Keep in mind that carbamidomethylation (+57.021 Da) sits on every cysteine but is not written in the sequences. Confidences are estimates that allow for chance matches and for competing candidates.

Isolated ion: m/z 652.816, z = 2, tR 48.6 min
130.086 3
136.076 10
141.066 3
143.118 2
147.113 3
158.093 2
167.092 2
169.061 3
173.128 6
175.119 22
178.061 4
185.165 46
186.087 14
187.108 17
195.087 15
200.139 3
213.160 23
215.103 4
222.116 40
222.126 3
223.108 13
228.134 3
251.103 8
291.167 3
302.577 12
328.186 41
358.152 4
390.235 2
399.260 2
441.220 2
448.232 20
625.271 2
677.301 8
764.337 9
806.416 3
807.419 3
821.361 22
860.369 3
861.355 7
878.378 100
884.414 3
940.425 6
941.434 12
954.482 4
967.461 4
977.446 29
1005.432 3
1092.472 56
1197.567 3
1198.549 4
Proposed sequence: LVDVGGSGGDCLR
How sure: 0.99
Lower-ranked matches: nothing close
Mods: only the fixed ones
Molecular formula: C52H89N17O20S
Matched intensity: 67%
Residues the ladder does not order: L1-V2, G8-D10, C11-L12
Fragment assignments: y1-NH3 = 158.093; y1 = 175.119; a2 = 185.165; int VD-CO = 187.108; b2 = 213.160; int VD = 215.103; b3 = 328.186; y3 = 448.232; y6 = 677.301; y7 = 764.337; y8 = 821.361; y9-H2O = 860.369; y9-NH3 = 861.355; y9 = 878.378; y10 = 977.446; y11 = 1092.472

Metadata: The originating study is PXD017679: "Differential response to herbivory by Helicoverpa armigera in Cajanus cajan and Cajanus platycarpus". The sample under study is from Cajanus cajan. Leaf protein extraction, FASP digestion with trypsin, C18 stage-tip cleanup, LC-MS/MS on Q Exactive HF. Recorded for this sample: material: leaf. Enzymatic digestion was performed using trypsin. Instrument = Q Exactive HF.